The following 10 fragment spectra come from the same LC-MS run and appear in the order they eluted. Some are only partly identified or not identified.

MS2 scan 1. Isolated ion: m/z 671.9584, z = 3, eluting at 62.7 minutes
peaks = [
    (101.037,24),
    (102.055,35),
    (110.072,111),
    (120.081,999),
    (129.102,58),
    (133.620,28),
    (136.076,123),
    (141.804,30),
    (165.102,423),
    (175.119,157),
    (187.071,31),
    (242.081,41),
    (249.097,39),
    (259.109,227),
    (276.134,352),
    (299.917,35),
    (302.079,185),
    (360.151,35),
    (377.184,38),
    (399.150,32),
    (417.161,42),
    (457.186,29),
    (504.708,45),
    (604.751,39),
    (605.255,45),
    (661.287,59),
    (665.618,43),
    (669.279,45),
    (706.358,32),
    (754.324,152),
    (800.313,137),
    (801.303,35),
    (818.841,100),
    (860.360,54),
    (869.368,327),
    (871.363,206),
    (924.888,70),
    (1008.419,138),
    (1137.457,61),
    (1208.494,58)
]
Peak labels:
* 120.08 = Imm-F
* 276.13 = b2
* 869.37 = y15^2
* 259.11 = b2-NH3
* 871.36 = y7
* 175.12 = y1
* 754.32 = y13^2
* 1008.42 = y8
* 800.31 = y6
* 136.08 = Imm-Y
* 110.07 = Imm-H
* 818.84 = y14^2
* 924.89 = y16-NH3^2
* 1137.46 = y9
* 661.29 = y11^2
* 1208.49 = y10
* 860.36 = y15-H2O^2
* 605.26 = y10^2 13C
* 669.28 = y5
* 504.71 = y8^2
* 665.62 = precursor-H2O^3
* 417.16 = int. TEGE
* 604.75 = y10^2
* 377.18 = b3
* 102.06 = Imm-E
* 360.15 = b3-NH3
* 187.07 = int. EG
Suggested sequence: FQTEGELAEHAMNC(cam)GYR selected as M+1
Estimated probability: 99%
Mods: carbamidomethylation on C14 | Calculated monoisotopic mass: 2011.8516 Da | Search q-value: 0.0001 | Precursor neutral mass: 2012.853 Da (M+1 peak)

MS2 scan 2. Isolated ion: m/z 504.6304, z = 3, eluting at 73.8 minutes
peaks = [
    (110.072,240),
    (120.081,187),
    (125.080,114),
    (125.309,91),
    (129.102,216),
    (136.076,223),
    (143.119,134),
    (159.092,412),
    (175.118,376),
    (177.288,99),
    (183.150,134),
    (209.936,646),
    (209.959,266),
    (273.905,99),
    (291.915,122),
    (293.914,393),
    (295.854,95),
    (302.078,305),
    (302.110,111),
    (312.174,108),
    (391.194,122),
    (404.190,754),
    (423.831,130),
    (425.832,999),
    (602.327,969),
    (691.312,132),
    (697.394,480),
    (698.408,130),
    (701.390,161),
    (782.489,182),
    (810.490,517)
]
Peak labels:
* 602.33 = y6
* 404.19 = y4
* 810.49 = b7
* 697.39 = b6
* 175.12 = y1
* 782.49 = a7
* 701.39 = y7
Suggested sequence: LRELANLVVVGGDR selected as M+1
Estimated probability: 90%
Mods: none | Calculated monoisotopic mass: 1509.8627 Da | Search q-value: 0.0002 | Precursor neutral mass: 1510.869 Da (M+1 peak)

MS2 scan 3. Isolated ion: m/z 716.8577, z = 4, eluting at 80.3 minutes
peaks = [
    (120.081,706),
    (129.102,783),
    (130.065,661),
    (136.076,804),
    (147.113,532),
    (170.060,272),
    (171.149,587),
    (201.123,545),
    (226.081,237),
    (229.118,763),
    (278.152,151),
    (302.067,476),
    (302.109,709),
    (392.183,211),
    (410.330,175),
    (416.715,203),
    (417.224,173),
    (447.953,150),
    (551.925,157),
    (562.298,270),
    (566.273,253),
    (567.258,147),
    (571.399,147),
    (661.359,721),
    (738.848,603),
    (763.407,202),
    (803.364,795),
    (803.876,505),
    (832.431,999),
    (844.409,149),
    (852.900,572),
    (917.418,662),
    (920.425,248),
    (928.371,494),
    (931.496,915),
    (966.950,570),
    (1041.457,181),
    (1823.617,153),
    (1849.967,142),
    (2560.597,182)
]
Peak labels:
* 832.43 = b7
* 931.50 = b8
* 136.08 = Imm-Y
* 803.36 = y15^2
* 129.10 = y1-H2O
* 229.12 = int. VE
* 661.36 = b5
* 917.42 = y17^2
* 738.85 = y14^2
* 852.90 = y16^2
* 966.95 = y18^2
* 201.12 = int. VE-CO
* 147.11 = y1
* 562.30 = b4
* 920.43 = y8
* 416.72 = b7^2
Suggested sequence: RYEIVNGVVEVEGAAEEVKSEQGEDK selected as M+1
Estimated probability: 90%
Mods: none | Calculated monoisotopic mass: 2862.3883 Da | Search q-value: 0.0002 | Precursor neutral mass: 2863.402 Da (M+1 peak)

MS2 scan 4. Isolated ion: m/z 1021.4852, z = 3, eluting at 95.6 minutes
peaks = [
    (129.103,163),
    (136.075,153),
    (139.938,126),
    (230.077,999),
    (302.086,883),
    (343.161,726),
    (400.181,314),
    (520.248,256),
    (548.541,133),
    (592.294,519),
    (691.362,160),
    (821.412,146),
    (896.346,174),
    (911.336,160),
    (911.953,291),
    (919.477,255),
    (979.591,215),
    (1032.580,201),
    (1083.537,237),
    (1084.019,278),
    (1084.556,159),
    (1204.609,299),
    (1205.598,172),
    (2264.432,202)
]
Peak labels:
* 230.08 = b2
* 343.16 = b3
* 592.29 = y6
* 400.18 = b4
* 1204.61 = y12
* 911.95 = y18^2
* 520.25 = int. PGHEV
* 919.48 = y9
* 1083.54 = y21^2
* 129.10 = y1-H2O
* 691.36 = y7
* 136.08 = Imm-Y
Suggested sequence: NDLGMSNYPM(ox)VPGHEVVGEVVEVGSDVSK selected as M+2
Estimated probability: 75%
Lower-ranked matches: NDLGMSN(deam)YPM(ox)VPGHEVVGEVVEVGSDVSK selected as M+1 (10%)
Protein's organism: Arabidopsis thaliana | Precursor neutral mass: 3061.434 Da (M+2 peak)

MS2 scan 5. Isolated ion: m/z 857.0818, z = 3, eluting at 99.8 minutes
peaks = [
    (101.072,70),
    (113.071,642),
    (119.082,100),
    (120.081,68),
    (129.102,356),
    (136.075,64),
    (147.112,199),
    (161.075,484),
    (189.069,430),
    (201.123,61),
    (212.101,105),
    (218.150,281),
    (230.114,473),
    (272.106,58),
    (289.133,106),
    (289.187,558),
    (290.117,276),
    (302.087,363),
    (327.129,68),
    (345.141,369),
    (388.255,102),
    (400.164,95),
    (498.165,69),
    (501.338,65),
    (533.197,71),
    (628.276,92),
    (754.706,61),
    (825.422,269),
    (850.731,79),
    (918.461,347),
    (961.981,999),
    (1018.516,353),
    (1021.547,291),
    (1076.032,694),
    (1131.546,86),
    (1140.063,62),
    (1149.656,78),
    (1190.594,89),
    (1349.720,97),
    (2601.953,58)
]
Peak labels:
* 961.98 = y17^2
* 1076.03 = y19^2
* 289.19 = y3
* 161.08 = a2
* 230.11 = int. TQ
* 189.07 = b2
* 345.14 = int. TQD
* 129.10 = y1-H2O
* 1018.52 = y18^2
* 918.46 = y16^2
* 1021.55 = y9
* 218.15 = y2
* 290.12 = b3
* 825.42 = y15^2
* 147.11 = y1
* 212.10 = int. TQ-H2O
* 388.26 = y4
* 1349.72 = y12
* 400.16 = b4-H2O
* 628.28 = b6-H2O
* 1190.59 = y21^2
* 1131.55 = y20-NH3^2
* 1149.66 = y10
* 533.20 = b5
* 101.07 = Imm-Q
* 327.13 = int. TQD-H2O
* 501.34 = y5
* 136.08 = Imm-Y
* 1140.06 = y20^2
* 201.12 = y2-NH3
* 272.11 = b3-H2O
Suggested sequence: GMTQDLSWDNAAEKYEEVLVAAK selected as M+1
Estimated probability: 99%
Mods: none | Calculated monoisotopic mass: 2567.2214 Da | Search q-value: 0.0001 | Precursor neutral mass: 2568.224 Da (M+1 peak)

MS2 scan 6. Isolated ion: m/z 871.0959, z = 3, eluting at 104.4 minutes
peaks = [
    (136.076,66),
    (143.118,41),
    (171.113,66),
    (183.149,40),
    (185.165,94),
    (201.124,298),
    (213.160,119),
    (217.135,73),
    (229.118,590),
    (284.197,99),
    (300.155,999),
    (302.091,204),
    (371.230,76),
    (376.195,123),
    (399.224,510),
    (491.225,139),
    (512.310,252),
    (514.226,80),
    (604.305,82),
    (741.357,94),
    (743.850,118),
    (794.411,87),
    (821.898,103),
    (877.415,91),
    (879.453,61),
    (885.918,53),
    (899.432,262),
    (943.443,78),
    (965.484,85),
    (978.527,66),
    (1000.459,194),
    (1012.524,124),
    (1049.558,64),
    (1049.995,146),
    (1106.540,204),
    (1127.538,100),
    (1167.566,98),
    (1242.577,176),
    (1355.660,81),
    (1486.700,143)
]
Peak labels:
* 300.16 = b3
* 229.12 = b2
* 399.22 = b4
* 201.12 = a2
* 899.43 = y8
* 512.31 = b5
* 1106.54 = y20^2
* 1000.46 = y18^2
* 1242.58 = y11
* 1050.00 = y19^2
* 1486.70 = y13
* 491.23 = y4
* 1012.52 = y9
* 376.20 = y3
* 213.16 = int. VL
* 743.85 = y13^2
* 821.90 = y15^2
* 1127.54 = y10
* 284.20 = int. LAV
* 741.36 = y6
* 185.17 = int. VL-CO
* 877.42 = y16-NH3^2
* 604.31 = y5
* 1355.66 = y12
* 943.44 = y17^2
* 371.23 = a4
* 171.11 = int. AV
* 885.92 = y16^2
* 143.12 = int. AV-CO
Suggested sequence: DLAVLVNDQGVMIDDIGTHIDNSR selected as M+1
Estimated probability: 99%
Mods: none | Calculated monoisotopic mass: 2609.2755 Da | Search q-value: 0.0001 | Precursor neutral mass: 2610.266 Da (M+1 peak)

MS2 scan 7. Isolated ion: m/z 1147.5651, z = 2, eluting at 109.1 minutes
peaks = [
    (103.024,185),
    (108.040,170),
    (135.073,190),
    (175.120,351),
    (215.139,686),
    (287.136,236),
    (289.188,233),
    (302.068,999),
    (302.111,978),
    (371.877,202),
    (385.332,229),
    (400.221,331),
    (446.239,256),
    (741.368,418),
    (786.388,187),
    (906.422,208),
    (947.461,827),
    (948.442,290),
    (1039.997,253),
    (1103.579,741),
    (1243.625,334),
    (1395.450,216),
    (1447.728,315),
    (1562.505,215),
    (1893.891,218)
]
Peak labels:
* 947.46 = y17^2
* 215.14 = b2
* 741.37 = y7
* 175.12 = y1
* 1243.63 = y11
* 400.22 = b4
* 1447.73 = y13
* 446.24 = y4
* 1040.00 = y19^2
* 287.14 = y2-NH3
* 1893.89 = y17
Suggested sequence: ITGQPEGYGFIEFISHAAAER selected as M+1
Estimated probability: 90%
Mods: none | Calculated monoisotopic mass: 2292.1175 Da | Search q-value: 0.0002 | Precursor neutral mass: 2293.116 Da (M+1 peak)

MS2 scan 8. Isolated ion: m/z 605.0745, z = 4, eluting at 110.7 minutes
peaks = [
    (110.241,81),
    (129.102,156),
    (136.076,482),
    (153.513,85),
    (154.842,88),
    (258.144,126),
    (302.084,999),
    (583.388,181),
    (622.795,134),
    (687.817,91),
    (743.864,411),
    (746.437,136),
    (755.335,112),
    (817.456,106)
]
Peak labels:
* 136.08 = Imm-Y
* 743.86 = y12^2
* 583.39 = b5
* 129.10 = y1-H2O
* 746.44 = b6
* 622.80 = y10^2
* 258.14 = y2-NH3
Suggested sequence: KLDLLYALLETEDHC(cam)TLIQK selected as M+1
Estimated probability: 60%
Lower-ranked matches: anything else (40%)
Precursor neutral mass: 2416.269 Da (M+1 peak)

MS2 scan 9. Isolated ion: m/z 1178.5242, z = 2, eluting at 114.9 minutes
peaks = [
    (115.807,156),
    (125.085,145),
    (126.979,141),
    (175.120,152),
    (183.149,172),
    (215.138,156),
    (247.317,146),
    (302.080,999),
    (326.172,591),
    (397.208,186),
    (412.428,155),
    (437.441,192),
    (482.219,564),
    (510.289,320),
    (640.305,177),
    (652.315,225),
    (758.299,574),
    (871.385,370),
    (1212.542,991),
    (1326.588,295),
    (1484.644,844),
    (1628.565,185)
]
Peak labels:
* 1212.54 = y10
* 1484.64 = y13
* 326.17 = int. DPL
* 758.30 = b7
* 482.22 = y3
* 871.39 = b8
* 510.29 = int. PLDAL
* 1326.59 = y11
* 652.32 = y5
* 397.21 = int. PLDA
* 175.12 = y1
Suggested sequence: DMDPLDALGTNPDSNFGIFC(cam)R selected as M+1
Estimated probability: 90%
Mods: carbamidomethylation on C20 | Calculated monoisotopic mass: 2354.0307 Da | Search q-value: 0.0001 | Precursor neutral mass: 2355.034 Da (M+1 peak)

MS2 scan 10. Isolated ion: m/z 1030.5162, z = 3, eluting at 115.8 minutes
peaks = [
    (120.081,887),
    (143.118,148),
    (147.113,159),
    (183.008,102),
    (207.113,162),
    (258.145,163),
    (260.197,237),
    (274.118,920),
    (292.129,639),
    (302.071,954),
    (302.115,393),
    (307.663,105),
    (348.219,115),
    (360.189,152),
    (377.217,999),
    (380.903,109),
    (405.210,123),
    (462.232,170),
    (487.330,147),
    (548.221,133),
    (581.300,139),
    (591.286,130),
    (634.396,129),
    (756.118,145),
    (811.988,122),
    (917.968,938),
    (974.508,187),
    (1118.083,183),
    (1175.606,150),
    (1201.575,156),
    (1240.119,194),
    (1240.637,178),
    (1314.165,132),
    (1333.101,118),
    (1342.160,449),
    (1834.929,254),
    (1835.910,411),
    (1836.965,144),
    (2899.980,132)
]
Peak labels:
* 377.22 = a4
* 917.97 = y15^2
* 274.12 = b3-H2O
* 120.08 = Imm-F
* 292.13 = b3
* 1342.16 = y23^2
* 1834.93 = y15
* 260.20 = y2
* 1240.12 = y21^2
* 974.51 = y16^2
* 1118.08 = y19^2
* 462.23 = b5
* 258.15 = int. SGL
* 207.11 = a2
* 147.11 = y1
* 1175.61 = y20^2
* 487.33 = y4
* 591.29 = b6-H2O
* 634.40 = y5
* 405.21 = b4
Suggested sequence: FSGLGFEDSSLLPENEFKNDNLFQVIK selected as M+2
Estimated probability: 90%
Mods: none | Calculated monoisotopic mass: 3086.5237 Da | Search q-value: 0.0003 | Precursor neutral mass: 3088.527 Da (M+2 peak)

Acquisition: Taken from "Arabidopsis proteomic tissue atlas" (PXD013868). The specimen is from Arabidopsis thaliana. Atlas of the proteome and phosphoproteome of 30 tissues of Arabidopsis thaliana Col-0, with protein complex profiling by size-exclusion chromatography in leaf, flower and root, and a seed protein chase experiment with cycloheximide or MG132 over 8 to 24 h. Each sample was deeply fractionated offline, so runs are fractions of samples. Digested with trypsin. The instrument in this experiment was Q Exactive HF; ions were fragmented by HCD.